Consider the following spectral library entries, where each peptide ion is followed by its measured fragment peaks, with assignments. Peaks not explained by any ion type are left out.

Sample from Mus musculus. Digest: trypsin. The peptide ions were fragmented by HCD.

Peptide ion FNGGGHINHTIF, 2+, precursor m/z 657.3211
m/z:120.081; h:1000; assignment:imm. F
m/z:110.072; h:396; assignment:imm. H
m/z:509.236; h:340; assignment:b10-18^2+
m/z:262.118; h:216; assignment:b2
m/z:518.241; h:161; assignment:b10^2+
m/z:467.717; h:139; assignment:b9^2+
m/z:245.092; h:118; assignment:b2-17
m/z:570.241; h:80; assignment:b6
m/z:797.367; h:74; assignment:b8
m/z:166.086; h:73; assignment:y1
m/z:459.204; h:73; assignment:b9-17^2+
m/z:279.170; h:70; assignment:y2
m/z:1052.525; h:69; assignment:y10
m/z:252.110; h:66; assignment:internal GGH
m/z:234.123; h:66; assignment:a2
Posterior probability: 99%